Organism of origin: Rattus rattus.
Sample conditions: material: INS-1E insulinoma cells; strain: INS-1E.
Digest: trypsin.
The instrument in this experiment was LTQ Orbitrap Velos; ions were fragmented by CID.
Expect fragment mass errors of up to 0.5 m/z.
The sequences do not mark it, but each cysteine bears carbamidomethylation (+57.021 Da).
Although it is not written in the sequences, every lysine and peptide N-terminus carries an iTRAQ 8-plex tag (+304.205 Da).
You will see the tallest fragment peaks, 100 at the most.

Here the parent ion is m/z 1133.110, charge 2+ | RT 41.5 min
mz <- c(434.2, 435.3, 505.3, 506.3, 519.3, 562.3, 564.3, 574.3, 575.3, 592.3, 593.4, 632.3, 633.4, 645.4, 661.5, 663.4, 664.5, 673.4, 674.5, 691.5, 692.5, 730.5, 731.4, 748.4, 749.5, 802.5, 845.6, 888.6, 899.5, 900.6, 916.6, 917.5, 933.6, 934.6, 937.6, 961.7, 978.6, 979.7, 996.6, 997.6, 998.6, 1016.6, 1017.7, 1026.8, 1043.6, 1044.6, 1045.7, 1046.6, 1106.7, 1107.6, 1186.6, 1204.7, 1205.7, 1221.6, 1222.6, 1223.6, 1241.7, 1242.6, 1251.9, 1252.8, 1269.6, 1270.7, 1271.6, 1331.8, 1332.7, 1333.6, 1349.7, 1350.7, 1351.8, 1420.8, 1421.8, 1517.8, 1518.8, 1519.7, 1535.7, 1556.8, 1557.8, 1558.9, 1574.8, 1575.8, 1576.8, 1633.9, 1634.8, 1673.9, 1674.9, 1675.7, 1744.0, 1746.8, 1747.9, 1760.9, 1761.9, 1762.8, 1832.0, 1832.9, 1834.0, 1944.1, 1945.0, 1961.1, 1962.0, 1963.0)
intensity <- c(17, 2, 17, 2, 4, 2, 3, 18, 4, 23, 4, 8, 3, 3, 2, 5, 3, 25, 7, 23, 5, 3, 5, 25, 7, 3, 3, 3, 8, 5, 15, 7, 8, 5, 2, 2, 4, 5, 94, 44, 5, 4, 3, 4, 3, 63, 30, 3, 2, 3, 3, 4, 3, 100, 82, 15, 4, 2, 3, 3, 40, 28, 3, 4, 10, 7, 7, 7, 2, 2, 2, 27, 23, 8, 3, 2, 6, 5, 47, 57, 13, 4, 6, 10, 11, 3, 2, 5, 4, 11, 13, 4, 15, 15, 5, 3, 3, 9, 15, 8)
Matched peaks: {"y11": 1221.6, "y9": 996.6, "y11 iso1": 1222.6, "b8": 1044.6, "y15 iso1": 1575.8, "y15": 1574.8, "y9 iso1": 997.6, "b10": 1269.6, "b8 iso1": 1045.7, "b10 iso1": 1270.7, "y14": 1517.8, "b4-H2O": 673.4, "b5": 748.4, "y14 iso1": 1518.8, "b4": 691.5, "b3": 592.3, "b3-H2O": 574.3, "b1": 434.2, "b2": 505.3, "y18": 1832.0, "y18 iso1": 1832.9, "b7 or y18++": 916.6, "y17 iso1": 1761.9, "y17": 1760.9, "y16 iso1": 1674.9, "y12-NH3": 1332.7, "y16": 1673.9, "y8": 899.5, "y5": 632.3, "b5 iso1": 749.5, "y12-NH3 iso1": 1333.6, "b4-H2O iso1": 674.5, "y15-NH3": 1557.8, "a4": 663.4, "y15-NH3 iso1": 1558.9, "y6": 731.4, "y8 iso1": 900.6, "b4 iso1": 692.5, "b15": 1746.8, "b14": 1633.9, "a10": 1241.7, "b3 iso1": 593.4, "y4": 519.3, "b15 iso1": 1747.9, "a8": 1016.6, "b6": 845.6, "a3": 564.3, "y5 iso1": 633.4, "y10-NH3": 1107.6, "y7": 802.5, "b5-H2O": 730.5, "y13 iso1": 1421.8, "y15-H2O": 1556.8, "y13": 1420.8, "y17-NH3": 1744.0, "b1 iso1": 435.3, "y10-H2O": 1106.7, "b2 iso1": 506.3}
Proposed sequence: EASVGPAQPQPPAVIQESR - 0.99
Mods: only the fixed ones | Monoisotopic mass: 2264.2068 Da